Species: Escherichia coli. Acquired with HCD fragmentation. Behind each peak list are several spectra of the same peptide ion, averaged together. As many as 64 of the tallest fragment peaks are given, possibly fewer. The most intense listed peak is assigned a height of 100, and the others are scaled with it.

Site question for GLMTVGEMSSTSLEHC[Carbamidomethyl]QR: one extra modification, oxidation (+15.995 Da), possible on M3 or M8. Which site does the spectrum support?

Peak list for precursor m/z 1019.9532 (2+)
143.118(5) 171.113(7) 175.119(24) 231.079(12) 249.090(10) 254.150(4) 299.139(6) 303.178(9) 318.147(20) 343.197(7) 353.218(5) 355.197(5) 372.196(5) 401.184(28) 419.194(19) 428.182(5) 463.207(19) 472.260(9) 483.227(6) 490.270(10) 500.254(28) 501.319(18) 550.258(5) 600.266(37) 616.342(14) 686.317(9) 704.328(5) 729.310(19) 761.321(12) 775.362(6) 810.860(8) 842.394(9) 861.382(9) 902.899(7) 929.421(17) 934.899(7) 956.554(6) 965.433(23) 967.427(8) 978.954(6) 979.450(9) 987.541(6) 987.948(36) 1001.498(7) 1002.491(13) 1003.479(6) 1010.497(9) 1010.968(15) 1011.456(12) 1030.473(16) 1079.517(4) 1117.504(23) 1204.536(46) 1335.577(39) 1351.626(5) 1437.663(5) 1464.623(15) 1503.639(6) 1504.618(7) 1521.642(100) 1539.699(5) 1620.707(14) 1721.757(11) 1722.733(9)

Placement on M3 fits b3 at 318.147, y11 at 1335.577 and y13 at 1521.642; placement on M8 does not. Modification site M3, peptide GLM[Oxidation]TVGEMSSTSLEHC[Carbamidomethyl]QR.

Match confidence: 99%
Fragment matches:
y1	175.119
y2	303.178
y3	463.207
y4	600.266
y5	729.310
y6	842.394
y7	929.421
y8	1030.473
y9	1117.504
y10	1204.536
y11	1335.577
y12	1464.623
y13	1521.642
y13 2+	761.321
y14	1620.707
y14 2+	810.860
y15	1721.757
y15 2+	861.382
y16 2+	934.899
b2	171.113
b3	318.147
b4	419.194
b7	704.328
y13-H2O	1503.639
y13-NH3	1504.618
y16-CH4SO 2+	902.899
b3-CH4SO	254.150
b4-CH4SO	355.197
b4-H2O	401.184
b5-H2O	500.254
b7-H2O	686.317
a2	143.118
precursor-CH4SO 2+	987.948
internal-M[Oxidation]T-H2O	231.079
internal-M[Oxidation]T	249.090
y15 iso1	1722.733